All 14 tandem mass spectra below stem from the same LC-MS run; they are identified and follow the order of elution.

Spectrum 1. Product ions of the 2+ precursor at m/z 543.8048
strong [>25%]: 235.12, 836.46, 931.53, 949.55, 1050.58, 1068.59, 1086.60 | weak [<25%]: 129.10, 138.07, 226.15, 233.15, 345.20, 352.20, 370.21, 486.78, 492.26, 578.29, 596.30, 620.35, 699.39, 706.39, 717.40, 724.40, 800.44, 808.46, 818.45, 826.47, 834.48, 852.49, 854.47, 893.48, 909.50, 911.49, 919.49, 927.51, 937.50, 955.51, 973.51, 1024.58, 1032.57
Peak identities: int PK = 226.15, y2 = 233.15, b2 = 235.12, b3-H2O = 345.20, y3-H2O = 352.20, y3 = 370.21, int KPEH = 492.26, y5-H2O = 578.29, y5 = 596.30, b6-H2O = 699.39, y6-H2O = 706.39, b6 = 717.40, y6 = 724.40, a7 = 826.47, y7-H2O = 834.48, b7-H2O = 836.46, y7 = 852.49, b7 = 854.47, a8 = 927.51, y8-H2O = 931.53, b8-H2O = 937.50, y8 = 949.55, b8 = 955.51, precursor = 1086.60
Proposed peptide: HPKKPEHTL
Match probability: 99%
Modified residues: none
Error: -2.9 ppm
Precursor neutral mass: 1085.595 Da
Residues the ladder does not order: P5-E6

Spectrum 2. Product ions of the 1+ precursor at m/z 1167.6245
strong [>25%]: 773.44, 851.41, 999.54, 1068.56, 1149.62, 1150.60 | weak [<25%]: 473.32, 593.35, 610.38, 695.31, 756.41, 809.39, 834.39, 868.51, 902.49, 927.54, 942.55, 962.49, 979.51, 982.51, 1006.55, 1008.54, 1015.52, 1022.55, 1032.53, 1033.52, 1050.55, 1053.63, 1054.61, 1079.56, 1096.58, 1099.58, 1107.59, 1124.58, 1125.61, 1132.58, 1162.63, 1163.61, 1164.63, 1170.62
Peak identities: y4 = 473.32, y5-NH3 = 593.35, y5 = 610.38, b6 = 695.31, y6-NH3 = 756.41, y6 = 773.44, b7-NH3 = 834.39, b7 = 851.41, y7 = 902.49, b8-NH3 = 962.49, b8 = 979.51, y8-NH3 = 982.51, y8 = 999.54, a9 = 1022.55, b9-H2O = 1032.53, b9-NH3 = 1033.52, b9 = 1050.55, y9-NH3 = 1079.56, precursor-H2O = 1149.62, precursor-NH3 = 1150.60
Proposed peptide: APPEYHRKAV
Match probability: 99%
Modified residues: none
Error: -2.1 ppm
Organism: Homo sapiens
Precursor neutral mass: 1166.617 Da
Residues the ladder does not order: A1-P2

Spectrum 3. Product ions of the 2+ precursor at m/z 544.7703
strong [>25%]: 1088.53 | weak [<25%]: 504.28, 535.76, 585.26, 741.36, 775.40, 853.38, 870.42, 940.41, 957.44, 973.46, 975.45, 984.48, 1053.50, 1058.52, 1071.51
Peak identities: y4 = 504.28, precursor-H2O^2 = 535.76, b5 = 585.26, b6 = 741.36, y6 = 775.40, b7-NH3 = 853.38, b7 = 870.42, b8-NH3 = 940.41, b8 = 957.44, y8-NH3 = 984.48, precursor = 1088.53
Proposed peptide: SPERDRESL
Match probability: 90%
Modified residues: none
Error: +0.2 ppm
Organism: Homo sapiens
Precursor neutral mass: 1087.526 Da
Residues the ladder does not order: S1-E3, R4-D5

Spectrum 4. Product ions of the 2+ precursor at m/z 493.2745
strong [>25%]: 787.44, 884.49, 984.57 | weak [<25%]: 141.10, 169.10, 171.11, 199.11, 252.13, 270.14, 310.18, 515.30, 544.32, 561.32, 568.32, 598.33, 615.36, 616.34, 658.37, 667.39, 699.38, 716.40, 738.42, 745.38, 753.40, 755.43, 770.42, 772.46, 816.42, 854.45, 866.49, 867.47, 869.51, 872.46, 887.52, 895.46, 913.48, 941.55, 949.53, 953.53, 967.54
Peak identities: int PA-CO = 141.10, int PA = 169.10, a2 = 171.11, b2 = 199.11, b3-H2O = 252.13, b3 = 270.14, y4 = 544.32, b6 = 598.33, y5 = 615.36, y6-NH3 = 699.38, y6 = 716.40, y7-NH3 = 770.42, y7 = 787.44, b8 = 854.45, y8-H2O = 866.49, y8-NH3 = 867.47, y8 = 884.49
Proposed peptide: TPATARQQI
Match probability: 99%
Modified residues: none
Error: -0.8 ppm
Organism: Homo sapiens
Precursor neutral mass: 984.534 Da
Residues the ladder does not order: none

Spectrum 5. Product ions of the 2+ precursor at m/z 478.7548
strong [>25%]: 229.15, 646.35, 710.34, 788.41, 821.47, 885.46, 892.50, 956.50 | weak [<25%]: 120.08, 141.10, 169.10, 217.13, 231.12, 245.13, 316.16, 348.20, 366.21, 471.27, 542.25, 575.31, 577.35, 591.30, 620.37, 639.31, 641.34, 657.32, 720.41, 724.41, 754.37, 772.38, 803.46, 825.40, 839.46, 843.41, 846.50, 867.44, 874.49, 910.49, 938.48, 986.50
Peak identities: a2 = 141.10, b2 = 169.10, int PF-CO = 217.13, y2 = 229.15, int PF = 245.13, b3 = 316.16, y3-H2O = 348.20, y3 = 366.21, y5-CH4SO = 577.35, b5 = 591.30, y5 = 641.34, int PFM(ox)KH = 657.32, b6-H2O = 710.34, y6-CH4SO = 724.41, int PFM(ox)KHP = 754.37, y6 = 788.41, y7-CH4SO = 821.47, y7 = 885.46, precursor = 956.50
Proposed peptide: APFM(ox)KHPL
Match probability: 99%
Modified residues: oxidation on M4
Error: +0.1 ppm
Organism: Homo sapiens
Precursor neutral mass: 955.495 Da
Residues the ladder does not order: M4-K5, P7-L8

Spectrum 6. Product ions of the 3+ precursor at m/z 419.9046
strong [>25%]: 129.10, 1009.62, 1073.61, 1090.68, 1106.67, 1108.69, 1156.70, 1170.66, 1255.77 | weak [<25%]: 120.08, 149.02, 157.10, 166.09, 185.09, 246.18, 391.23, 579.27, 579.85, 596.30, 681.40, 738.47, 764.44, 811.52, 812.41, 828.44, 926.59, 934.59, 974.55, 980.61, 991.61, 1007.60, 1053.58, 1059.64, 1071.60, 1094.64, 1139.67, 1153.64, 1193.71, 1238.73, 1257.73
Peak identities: a2 = 157.10, b2 = 185.09, y2 = 246.18, y8 = 926.59, y9-CH4SO = 1009.62, y9 = 1073.61, y10-CH4SO = 1106.67, y10-NH3 = 1153.64, y10 = 1170.66
Proposed peptide: SPM(ox)SQRPVLKV
Match probability: 90%
Modified residues: oxidation on M3
Error: +0.7 ppm
Organism: Homo sapiens
Precursor neutral mass: 1256.692 Da
Residues the ladder does not order: S4-L9, K10-V11

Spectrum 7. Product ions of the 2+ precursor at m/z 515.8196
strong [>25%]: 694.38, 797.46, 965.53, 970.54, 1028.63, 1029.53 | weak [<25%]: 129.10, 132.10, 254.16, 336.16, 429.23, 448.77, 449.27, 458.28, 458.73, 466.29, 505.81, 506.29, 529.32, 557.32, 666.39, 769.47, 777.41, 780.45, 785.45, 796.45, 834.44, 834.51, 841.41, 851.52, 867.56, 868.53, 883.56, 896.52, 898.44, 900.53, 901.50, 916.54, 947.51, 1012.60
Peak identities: y1 = 132.10, y8^2 = 466.29, y7 = 834.51
Proposed peptide: VPIM(ox)VKSKL
Match probability: 90%
Modified residues: oxidation on M4
Error: -1.0 ppm
Organism: Homo sapiens
Precursor neutral mass: 1029.625 Da
Residues the ladder does not order: I3-K8

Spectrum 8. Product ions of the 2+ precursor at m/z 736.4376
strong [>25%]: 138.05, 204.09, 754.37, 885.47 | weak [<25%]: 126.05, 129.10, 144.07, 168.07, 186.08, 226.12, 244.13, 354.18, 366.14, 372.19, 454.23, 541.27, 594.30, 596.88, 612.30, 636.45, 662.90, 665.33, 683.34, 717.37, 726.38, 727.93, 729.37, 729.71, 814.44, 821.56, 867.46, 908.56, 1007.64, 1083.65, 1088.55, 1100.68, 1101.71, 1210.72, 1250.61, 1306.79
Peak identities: b2-H2O = 226.12, b2 = 244.13, b3-H2O = 354.18, b3 = 372.19, b11^2 = 596.88, precursor-NH3^2 = 727.93, b8 = 908.56, b9 = 1007.64, y10-NH3 = 1083.65, y10 = 1100.68, b12 = 1306.79
Proposed peptide: DKQPVKVLVGKNF
Match probability: 90%
Modified residues: none
Error: +3.3 ppm
Organism: Homo sapiens
Precursor neutral mass: 1470.861 Da
Residues the ladder does not order: D1-K2, P4-L8, G10-K11

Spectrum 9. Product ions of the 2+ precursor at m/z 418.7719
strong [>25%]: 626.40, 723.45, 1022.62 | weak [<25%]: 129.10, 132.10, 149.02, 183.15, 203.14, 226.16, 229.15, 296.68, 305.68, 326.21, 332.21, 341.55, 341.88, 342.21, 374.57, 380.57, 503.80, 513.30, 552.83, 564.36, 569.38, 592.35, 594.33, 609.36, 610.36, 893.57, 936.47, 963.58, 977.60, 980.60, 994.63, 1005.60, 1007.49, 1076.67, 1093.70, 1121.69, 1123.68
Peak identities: y1 = 132.10, a2 = 183.15, b6^2 = 296.68, a6 = 564.36, y5 = 569.38, b6 = 592.35, y6 = 626.40, y7 = 723.45
Proposed peptide: LPGARPIL
Match probability: 99%
Modified residues: none
Error: +1.5 ppm
Organism: Homo sapiens
Precursor neutral mass: 835.529 Da
Residues the ladder does not order: A4-P6

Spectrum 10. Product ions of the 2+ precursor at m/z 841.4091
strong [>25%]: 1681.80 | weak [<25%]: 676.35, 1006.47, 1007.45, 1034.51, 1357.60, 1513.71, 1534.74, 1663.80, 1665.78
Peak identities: b6 = 676.35, y8 = 1006.47, b9 = 1034.51, y11 = 1357.60, y12 = 1513.71, precursor = 1681.80
Proposed peptide: APRHVDRSDFFTSF
Match probability: 90%
Modified residues: none
Error: +1.7 ppm
Organism: Homo sapiens
Precursor neutral mass: 1680.804 Da
Residues the ladder does not order: A1-P2, H4-D6, R7-D9, F10-F14

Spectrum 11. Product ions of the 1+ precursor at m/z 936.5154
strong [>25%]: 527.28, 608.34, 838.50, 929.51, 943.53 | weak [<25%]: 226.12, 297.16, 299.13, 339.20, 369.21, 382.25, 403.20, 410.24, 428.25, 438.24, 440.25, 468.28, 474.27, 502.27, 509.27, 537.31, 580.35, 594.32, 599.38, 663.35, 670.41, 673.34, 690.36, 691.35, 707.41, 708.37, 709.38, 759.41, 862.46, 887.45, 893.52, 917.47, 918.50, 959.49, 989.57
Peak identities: b4 = 297.16, b5 = 410.24, y5-H2O = 509.27, y5 = 527.28, b7 = 594.32, b8-H2O = 690.36, b8-NH3 = 691.35, b8 = 708.37, precursor-H2O = 918.50
Proposed peptide: APAGLPSNPL
Match probability: 90%
Modified residues: none
Error: +0.5 ppm
Organism: Homo sapiens
Precursor neutral mass: 935.508 Da
Residues the ladder does not order: A1-G4, P6-S7, P9-L10

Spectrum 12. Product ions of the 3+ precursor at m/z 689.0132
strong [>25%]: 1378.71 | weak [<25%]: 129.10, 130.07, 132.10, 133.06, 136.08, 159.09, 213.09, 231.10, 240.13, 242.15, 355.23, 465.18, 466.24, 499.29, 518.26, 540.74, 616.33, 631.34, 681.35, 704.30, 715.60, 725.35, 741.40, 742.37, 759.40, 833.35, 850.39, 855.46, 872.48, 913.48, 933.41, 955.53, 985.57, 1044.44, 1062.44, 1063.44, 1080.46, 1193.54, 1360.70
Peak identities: y1 = 133.06, imm Y = 136.08, imm W = 159.09, b2-NH3 = 240.13, int LLQ = 355.23, int DYW = 465.18, int QLKE = 499.29, y4 = 518.26, b8^2 = 540.74, y5 = 631.34, b5-NH3 = 704.30, y6-H2O = 741.40, y6-NH3 = 742.37, y6 = 759.40, b6-NH3 = 833.35, y7-NH3 = 855.46, y7 = 872.48, b7-H2O = 933.41, y8 = 985.57, b8-H2O = 1062.44, b8-NH3 = 1063.44, b8 = 1080.46, b9 = 1193.54
Proposed peptide: QKDYWETELLQLKEQN
Match probability: 90%
Modified residues: none
Error: +0.7 ppm
Organism: Homo sapiens
Precursor neutral mass: 2064.018 Da
Residues the ladder does not order: Q1-E8, K13-Q15

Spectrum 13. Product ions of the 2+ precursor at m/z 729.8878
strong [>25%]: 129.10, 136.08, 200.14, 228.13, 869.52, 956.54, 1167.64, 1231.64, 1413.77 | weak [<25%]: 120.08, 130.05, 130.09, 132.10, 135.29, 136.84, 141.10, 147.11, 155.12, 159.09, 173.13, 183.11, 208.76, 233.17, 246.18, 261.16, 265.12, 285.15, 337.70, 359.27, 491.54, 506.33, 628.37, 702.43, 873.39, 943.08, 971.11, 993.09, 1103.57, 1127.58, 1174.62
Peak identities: imm F = 120.08, y1-H2O = 129.10, y1-NH3 = 130.09, imm Y = 136.08, y1 = 147.11, a2 = 200.14, b2 = 228.13, int LF-CO = 233.17, y2 = 246.18, int LF = 261.16, b3 = 285.15, y3 = 359.27, y4 = 506.33, y7 = 869.52, y8 = 956.54, y9 = 1103.57, y11-CH4SO = 1167.64, y10 = 1174.62, y11 = 1231.64
Proposed peptide: NIGAM(ox)SSYLFIVK
Match probability: 99%
Modified residues: oxidation on M5
Error: +1.5 ppm
Organism: Homo sapiens
Precursor neutral mass: 1457.761 Da
Residues the ladder does not order: N1-I2, S7-L9

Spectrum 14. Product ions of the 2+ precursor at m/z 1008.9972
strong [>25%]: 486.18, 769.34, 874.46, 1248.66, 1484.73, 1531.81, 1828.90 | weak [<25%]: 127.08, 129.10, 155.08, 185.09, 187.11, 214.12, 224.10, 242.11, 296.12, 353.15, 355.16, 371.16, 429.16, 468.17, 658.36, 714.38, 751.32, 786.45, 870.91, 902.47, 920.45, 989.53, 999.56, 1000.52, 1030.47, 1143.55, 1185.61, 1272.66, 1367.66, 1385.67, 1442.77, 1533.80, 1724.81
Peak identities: a2 = 127.08, b2 = 155.08, int PS = 185.09, int SV = 187.11, a3 = 214.12, b3-H2O = 224.10, b3 = 242.11, b4-H2O = 353.15, b4 = 371.16, int PSED = 429.16, b5-H2O = 468.17, b5 = 486.18, int PSVNFL = 658.36, b8-H2O = 751.32, b8 = 769.34, b17-NH3^2 = 870.91, y9 = 874.46, b18-NH3^2 = 920.45, y12 = 1248.66, b13-H2O = 1367.66, b13 = 1385.67, b14 = 1484.73, y15 = 1531.81
Proposed peptide: GPSEDPSVNFLKNVGESVAA
Match probability: 90%
Modified residues: none
Error: -0.1 ppm
Organism: Homo sapiens
Precursor neutral mass: 2015.980 Da
Residues the ladder does not order: G1-P2, P6-V8, N9-L11, K12-N13, G15-A20

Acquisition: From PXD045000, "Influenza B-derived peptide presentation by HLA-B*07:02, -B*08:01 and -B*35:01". Sample origin: Homo sapiens. The study identifies influenza B virus peptides presented by HLA-B*07:02, -B*08:01 and -B*35:01, using C1R B-lymphoblastoid cells transfected with each allele, infected with influenza B or left uninfected, and profiling HLA class I immunopeptidomes. This deposit holds the uninfected C1R.B*07:02 and C1R.B*35:01 samples, each split into 9 peptide fraction pools. Recorded for this sample: strain: C1R.B*07:02; material: B-lymphoblastoid cells; genotype: transfected with HLA-B*07:02; treatment: uninfected; extract: HLA class I peptides immunopurified with W6/32 antibody; fraction: pool 6. The peptides went into the measurement without being digested by a protease. The data come from Q Exactive.